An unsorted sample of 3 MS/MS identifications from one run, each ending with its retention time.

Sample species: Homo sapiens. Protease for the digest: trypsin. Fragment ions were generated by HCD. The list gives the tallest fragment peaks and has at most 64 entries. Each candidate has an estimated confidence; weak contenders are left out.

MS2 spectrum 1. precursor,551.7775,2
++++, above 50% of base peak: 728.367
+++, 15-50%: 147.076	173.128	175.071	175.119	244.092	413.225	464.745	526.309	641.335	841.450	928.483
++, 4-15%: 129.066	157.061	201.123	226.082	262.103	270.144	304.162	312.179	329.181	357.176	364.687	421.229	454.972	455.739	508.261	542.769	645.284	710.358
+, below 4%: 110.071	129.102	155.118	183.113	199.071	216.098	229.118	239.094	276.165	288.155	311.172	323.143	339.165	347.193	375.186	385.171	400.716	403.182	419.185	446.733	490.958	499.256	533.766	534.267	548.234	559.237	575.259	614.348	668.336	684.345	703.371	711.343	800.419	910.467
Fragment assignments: immonium H 110.07, a(2) 147.08, b(2)-H2O 157.06, SL-CO internal 173.13, b(2) 175.07, y(1) 175.12, SL-H2O internal 183.11, SL internal 201.12, DL internal 229.12, b(3)-H2O 244.09, b(3) 262.10, SSL-H2O internal 270.14, SSL internal 288.16, y(2) 312.18, a(4) 347.19, b(4)-H2O 357.18, y(6)++ 364.69, b(4) 375.19, SLSD internal 403.18, y(3) 413.23, y(7)++ 421.23, y(8)-H2O++ 455.74, y(8)++ 464.75, y(9)-H2O++ 499.26, y(9)++ 508.26, y(4) 526.31, prec-H2O++ 542.77, b(6)-H2O 559.24, y(5) 641.34, y(6)-H2O 710.36, y(6)-NH3 711.34, y(6) 728.37, y(7) 841.45, y(8)-H2O 910.47, y(8) 928.48
Suggested sequence: SSSLSDLTHR
Est. probability: 0.99
RT: 37.9 min

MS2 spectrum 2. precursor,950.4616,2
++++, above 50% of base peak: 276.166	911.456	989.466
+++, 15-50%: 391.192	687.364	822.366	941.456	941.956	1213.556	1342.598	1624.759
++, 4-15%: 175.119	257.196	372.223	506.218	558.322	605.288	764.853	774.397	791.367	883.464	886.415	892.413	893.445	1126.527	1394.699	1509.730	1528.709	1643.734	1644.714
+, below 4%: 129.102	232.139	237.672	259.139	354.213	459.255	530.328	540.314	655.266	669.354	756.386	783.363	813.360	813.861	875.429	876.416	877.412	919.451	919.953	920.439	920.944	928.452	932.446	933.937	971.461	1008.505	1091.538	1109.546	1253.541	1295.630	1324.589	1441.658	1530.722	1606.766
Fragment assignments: y(1) 175.12, b(2) 257.20, y(2)-NH3 259.14, y(2) 276.17, b(3)-H2O 354.21, b(3) 372.22, y(3) 391.19, b(4) 459.26, y(4) 506.22, a(5) 530.33, b(5)-H2O 540.31, b(5) 558.32, y(5) 605.29, b(6)-H2O 669.35, b(6) 687.36, b(7)-H2O 756.39, y(13)++ 764.85, b(7) 774.40, y(6) 791.37, y(14)-H2O++ 813.36, y(14)-H2O++ isotope 813.86, y(14)++ 822.37, y(15)-H2O++ 877.41, a(8) 883.46, y(15)++ 886.42, y(7) 892.41, b(8)-H2O 893.45, b(8) 911.46, prec-H2O++ 941.46, prec-NH3++ 941.96, y(8)-H2O 971.46, y(8) 989.47, b(9) 1008.51, b(10)-H2O 1091.54, b(10) 1109.55, y(9) 1126.53, y(10) 1213.56, b(11) 1295.63, y(11)-H2O 1324.59, y(11) 1342.60, b(12) 1394.70, y(12) 1441.66, b(13) 1509.73, y(13) 1528.71, b(14) 1624.76, y(14) 1643.73
Suggested sequence: KKDSVESHPTWVDDTR
Est. probability: 0.99
RT: 33.5 min

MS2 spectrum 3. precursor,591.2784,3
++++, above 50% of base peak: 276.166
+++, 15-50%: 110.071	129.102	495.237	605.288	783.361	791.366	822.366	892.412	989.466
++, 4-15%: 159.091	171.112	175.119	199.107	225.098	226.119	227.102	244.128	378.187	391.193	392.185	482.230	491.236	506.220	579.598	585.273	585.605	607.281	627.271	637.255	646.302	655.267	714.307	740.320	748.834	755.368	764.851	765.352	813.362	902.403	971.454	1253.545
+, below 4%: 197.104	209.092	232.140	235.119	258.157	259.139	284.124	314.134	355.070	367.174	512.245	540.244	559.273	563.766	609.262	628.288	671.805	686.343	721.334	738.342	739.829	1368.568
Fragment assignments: immonium H 110.07, immonium W 159.09, PT-CO internal 171.11, y(1) 175.12, SH-CO internal 197.10, PT internal 199.11, SH internal 225.10, b(2)-H2O 226.12, b(2)-NH3 227.10, HP internal 235.12, b(2) 244.13, y(2)-H2O 258.16, y(2)-NH3 259.14, y(2) 276.17, b(3)-NH3 314.13, y(3) 391.19, b(7)++ 392.19, b(9)-H2O++ 482.23, b(9)++ 491.24, y(8)++ 495.24, y(4) 506.22, b(5) 559.27, y(9)++ 563.77, prec-H2O+++ 585.27, prec-NH3+++ 585.61, y(5) 605.29, y(10)++ 607.28, b(6)-H2O 628.29, b(6) 646.30, y(11)++ 671.81, PTWVDD internal 714.31, y(12)++ 721.33, b(13)-H2O++ 739.83, b(13)-NH3++ 740.32, b(13)++ 748.83, a(7) 755.37, y(13)++ 764.85, b(7)-H2O 765.35, b(7) 783.36, y(6) 791.37, y(14)-H2O++ 813.36, y(14)++ 822.37, y(7) 892.41, y(8)-H2O 971.45, y(8) 989.47
Suggested sequence: KDSVESHPTWVDDTR
Est. probability: 0.99
RT: 35.8 min